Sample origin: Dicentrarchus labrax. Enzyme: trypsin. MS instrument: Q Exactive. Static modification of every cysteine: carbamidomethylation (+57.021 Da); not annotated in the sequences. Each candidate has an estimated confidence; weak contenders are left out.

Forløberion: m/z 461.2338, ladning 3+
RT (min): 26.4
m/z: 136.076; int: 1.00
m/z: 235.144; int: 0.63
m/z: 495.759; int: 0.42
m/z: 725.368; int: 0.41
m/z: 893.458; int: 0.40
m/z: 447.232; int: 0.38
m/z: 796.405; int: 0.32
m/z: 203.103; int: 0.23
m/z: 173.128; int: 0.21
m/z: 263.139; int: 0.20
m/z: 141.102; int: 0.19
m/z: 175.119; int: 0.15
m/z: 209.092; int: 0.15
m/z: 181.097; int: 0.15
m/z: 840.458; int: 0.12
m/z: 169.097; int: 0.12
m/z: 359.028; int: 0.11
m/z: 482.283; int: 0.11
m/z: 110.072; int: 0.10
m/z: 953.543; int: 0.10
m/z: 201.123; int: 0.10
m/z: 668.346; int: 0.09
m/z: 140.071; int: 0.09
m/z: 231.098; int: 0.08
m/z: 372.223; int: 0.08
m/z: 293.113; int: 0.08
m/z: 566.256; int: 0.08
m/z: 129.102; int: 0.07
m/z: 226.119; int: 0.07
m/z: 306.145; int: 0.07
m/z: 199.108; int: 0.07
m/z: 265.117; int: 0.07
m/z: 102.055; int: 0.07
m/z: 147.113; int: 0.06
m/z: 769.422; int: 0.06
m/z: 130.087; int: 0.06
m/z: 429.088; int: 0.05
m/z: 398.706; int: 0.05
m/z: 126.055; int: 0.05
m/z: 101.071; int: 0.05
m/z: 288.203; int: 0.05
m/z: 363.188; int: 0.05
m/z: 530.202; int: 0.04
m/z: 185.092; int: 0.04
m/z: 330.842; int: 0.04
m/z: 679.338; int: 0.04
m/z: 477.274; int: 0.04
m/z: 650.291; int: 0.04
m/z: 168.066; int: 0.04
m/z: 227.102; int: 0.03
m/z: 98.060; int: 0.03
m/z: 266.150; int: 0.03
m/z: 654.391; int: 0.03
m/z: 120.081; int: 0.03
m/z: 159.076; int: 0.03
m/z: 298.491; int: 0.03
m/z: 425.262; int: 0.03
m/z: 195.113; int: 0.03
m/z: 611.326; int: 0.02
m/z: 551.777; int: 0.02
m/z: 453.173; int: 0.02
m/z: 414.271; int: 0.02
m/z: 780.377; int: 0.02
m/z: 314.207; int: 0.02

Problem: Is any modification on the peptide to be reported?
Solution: No, there is none to report.

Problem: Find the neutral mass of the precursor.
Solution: Neutral mass: 1380.680 Da; formula: (m/z − 1.00728) × 3.

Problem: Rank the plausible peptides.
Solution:
#1 VYEPPAGGEGHLR, 99%

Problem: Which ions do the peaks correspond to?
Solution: y(1) 175.119, y(2) 288.203, y(3) 425.262, y(4) 482.283, y(5) 611.326, y(6) 668.346, y(7) 725.368, y(7)^2 363.188, y(8) 796.405, y(8)^2 398.706, y(9) 893.458, y(9)^2 447.232, y(10)^2 495.759, y(10)^3 330.842, b(2) 263.139, a(2) 235.144, internal PA-CO 141.102, internal PA 169.097, internal PP 195.113, internal EP-CO 199.108, internal EP-H2O 209.092, internal PAG 226.119, internal EP 227.102, internal YE-CO 265.117, internal PPA 266.150, internal YE 293.113, imm(E) 102.055, imm(H) 110.072, imm(Y) 136.076